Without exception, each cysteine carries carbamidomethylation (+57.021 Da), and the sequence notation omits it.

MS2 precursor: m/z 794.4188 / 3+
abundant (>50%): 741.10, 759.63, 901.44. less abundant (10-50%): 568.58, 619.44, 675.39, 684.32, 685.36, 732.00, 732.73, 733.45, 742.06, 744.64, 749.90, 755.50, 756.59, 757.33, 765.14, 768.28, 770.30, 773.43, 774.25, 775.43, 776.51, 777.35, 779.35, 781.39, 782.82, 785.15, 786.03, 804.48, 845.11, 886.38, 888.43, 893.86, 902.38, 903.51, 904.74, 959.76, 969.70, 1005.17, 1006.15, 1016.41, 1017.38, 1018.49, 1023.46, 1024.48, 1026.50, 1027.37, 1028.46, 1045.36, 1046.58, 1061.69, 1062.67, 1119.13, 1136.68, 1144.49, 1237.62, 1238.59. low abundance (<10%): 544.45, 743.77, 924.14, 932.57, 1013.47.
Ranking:
1. NNEGRLPLELTKDPECAALIK: near certain, 99%
Molecular formula: C102H173N29O34S | Matched intensity: 39% | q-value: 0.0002 | Order not shown by the fragments: N1-L6, C16-A17, I20-K21
Matched peaks: 619.44 b11^2, 675.39 y6, 684.32 b6, 741.10 b13^2, 744.64 y13^2, 781.39 b7, 804.48 y7, 901.44 y8, 902.38 y8 isotope, 969.70 b17^2, 1005.17 b18^2, 1016.41 y9, 1017.38 y9 isotope, 1023.46 b9, 1024.48 b9 isotope, 1061.69 b19^2, 1136.68 b10, 1144.49 y10, 1237.62 b11

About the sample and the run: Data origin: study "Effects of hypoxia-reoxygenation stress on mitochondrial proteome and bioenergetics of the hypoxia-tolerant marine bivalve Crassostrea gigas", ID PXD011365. The sample analysed here came from Magallana gigas. Sample details: material: gill mitochondria; extract: phosphoprotein-enriched mitochondrial proteins. Enzymatic digestion was performed using trypsin. Fragment masses are of low resolution, good to about 0.5 m/z.